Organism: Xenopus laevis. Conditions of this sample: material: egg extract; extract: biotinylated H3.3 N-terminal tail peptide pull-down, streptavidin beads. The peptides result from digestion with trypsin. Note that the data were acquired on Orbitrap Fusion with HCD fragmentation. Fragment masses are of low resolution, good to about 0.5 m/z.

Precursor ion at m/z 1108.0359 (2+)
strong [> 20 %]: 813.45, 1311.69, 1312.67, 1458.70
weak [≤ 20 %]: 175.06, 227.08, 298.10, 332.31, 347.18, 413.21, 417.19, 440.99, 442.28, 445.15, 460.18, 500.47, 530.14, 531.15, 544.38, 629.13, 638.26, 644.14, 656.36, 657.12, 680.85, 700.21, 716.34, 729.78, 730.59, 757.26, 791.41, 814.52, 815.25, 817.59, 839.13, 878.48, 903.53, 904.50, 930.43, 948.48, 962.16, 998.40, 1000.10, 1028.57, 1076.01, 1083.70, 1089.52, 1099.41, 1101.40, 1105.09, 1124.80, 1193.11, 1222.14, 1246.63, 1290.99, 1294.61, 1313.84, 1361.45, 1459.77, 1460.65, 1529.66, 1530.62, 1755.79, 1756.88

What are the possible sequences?
IGSSDPEAFPDASQPSVGQVAR (near certain)

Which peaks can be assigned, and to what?
y13 1311.69
y13+i 1312.67
y8 813.45
y14 1458.70
y14+i 1459.77
b9 904.50
y13-17 1294.61
y17^2 878.48
y10 1028.57
y5 530.14
y15 1529.66
b8 757.26
y15+i 1530.62
b5-18 442.28
y14^2 729.78
b5 460.18
y17 1755.79
y7 716.34
y8+i 814.52
y5+i 531.15
y17+i 1756.88
y13^2 656.36
y1 175.06

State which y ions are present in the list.
y1, y5, y7, y8, y10, y13, y14, y15 and y17.

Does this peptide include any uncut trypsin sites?
None present.

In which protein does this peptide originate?
(E3-independent) E2 ubiquitin-conjugating enzyme (XELAEV_18044094mg, A0A974BYU7), residues 778 to 799 (shared; other genes: 1).

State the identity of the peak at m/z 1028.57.
The peak at m/z 1028.57 is y10: the last 10 residues (SQPSVGQVAR), charge 1+.